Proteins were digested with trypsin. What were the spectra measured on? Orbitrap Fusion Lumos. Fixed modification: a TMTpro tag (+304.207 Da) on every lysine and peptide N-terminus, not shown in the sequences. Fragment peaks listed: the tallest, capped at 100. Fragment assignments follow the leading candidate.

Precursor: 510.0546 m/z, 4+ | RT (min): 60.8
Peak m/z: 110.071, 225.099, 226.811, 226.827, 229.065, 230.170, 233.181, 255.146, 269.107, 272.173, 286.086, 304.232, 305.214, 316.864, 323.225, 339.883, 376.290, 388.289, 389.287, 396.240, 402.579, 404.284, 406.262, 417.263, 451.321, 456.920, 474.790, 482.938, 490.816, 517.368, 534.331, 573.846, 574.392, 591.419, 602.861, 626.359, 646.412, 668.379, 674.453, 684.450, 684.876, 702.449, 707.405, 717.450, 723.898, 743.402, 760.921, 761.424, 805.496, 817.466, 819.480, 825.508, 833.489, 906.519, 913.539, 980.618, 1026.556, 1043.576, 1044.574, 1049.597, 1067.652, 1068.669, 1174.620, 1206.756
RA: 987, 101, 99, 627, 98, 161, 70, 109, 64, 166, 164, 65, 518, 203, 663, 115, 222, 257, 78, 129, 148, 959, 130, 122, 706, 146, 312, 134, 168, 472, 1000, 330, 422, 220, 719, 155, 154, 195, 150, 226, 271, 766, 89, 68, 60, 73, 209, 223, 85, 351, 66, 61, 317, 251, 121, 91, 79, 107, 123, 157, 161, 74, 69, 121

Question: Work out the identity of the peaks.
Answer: {"y2 +PR": 272.173, "y5 +LYK": 980.618, "y5^2": 490.816, "y6 +S": 1067.652, "y6^2": 534.331, "y7^2 +H": 602.861, "y8^2 +M": 668.379, "y10^2 +GQ": 760.921, "y11^2 +L": 817.466, "b1 +V": 404.284, "b2 +L": 517.368, "b3 +G": 574.392, "b4 +Q": 702.449, "b5 +M": 833.489, "y2-NH3": 255.146, "y9-NH3^2": 723.898, "a1": 376.290, "a4": 674.453, "a5": 805.496, "int. HS": 225.099, "int. MH": 269.107, "Imm-H": 110.071, "whole tag": 305.214, "y10^2 isotope": 761.424}

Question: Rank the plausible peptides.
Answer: {"VLGQMHSLYKPR": 0.99}

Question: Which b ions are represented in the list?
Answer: b1, b2, b3, b4 and b5.